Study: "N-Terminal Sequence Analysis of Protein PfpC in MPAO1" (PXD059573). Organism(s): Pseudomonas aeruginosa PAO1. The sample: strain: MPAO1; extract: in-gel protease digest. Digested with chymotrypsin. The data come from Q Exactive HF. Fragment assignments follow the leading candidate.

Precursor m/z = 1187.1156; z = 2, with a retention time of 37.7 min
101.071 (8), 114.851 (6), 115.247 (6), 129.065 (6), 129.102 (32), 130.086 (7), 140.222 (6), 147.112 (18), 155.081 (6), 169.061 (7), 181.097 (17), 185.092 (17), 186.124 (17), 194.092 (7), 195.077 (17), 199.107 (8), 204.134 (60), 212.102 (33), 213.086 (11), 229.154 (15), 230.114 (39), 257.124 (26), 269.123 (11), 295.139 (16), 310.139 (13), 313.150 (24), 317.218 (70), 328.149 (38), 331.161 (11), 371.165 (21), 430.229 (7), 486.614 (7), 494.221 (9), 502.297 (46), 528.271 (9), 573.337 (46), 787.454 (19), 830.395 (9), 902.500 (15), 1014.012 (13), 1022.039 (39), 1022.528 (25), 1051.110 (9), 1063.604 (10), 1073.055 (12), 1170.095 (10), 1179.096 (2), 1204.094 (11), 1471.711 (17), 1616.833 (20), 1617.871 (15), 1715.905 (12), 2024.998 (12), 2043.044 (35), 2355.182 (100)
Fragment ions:
| m/z | ion |
|---|---|
| 147.112 | y_1 |
| 204.134 | y_2 |
| 317.218 | y_3 |
| 502.297 | y_5 |
| 573.337 | y_6 |
| 787.454 | y_8 |
| 902.500 | y_9 |
| 1616.833 | y_15 |
| 1715.905 | y_16 |
| 2043.044 | y_19 |
| 1022.039 | y_19++ |
| 230.114 | b_2 |
| 331.161 | b_3 |
| 1471.711 | b_13 |
| 129.102 | y_1-H2O |
| 130.086 | y_1-NH3 |
| 186.124 | y_2-H2O |
| 212.102 | b_2-H2O |
| 213.086 | b_2-NH3 |
| 313.150 | b_3-H2O |
| 101.071 | a_1 |
| 129.065 | internal-AG |
| 181.097 | internal-TP-H2O |
| 199.107 | internal-TP |
| 257.124 | internal-AGQ |
| 310.139 | internal-PTE-H2O |
| 328.149 | internal-PTE |
Match: QTTPTEVTQITRDDTIAGQLGK, near certain
Modified residues: none | Monoisotopic mass: 2372.2183 Da | Cleavages seen: 11 of 21 | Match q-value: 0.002 | Protein: Putative 2C-like protein phosphatase (PA4673.14, C6JW52) | Location: 155-176 | Taxon: Pseudomonas aeruginosa | Measured neutral mass: 2372.217 Da | Peptide ends: one end was not made by the enzyme | Stretches of unproven order: Q1-T2, P4-E6, T8-D13, T15-I16, G18-Q19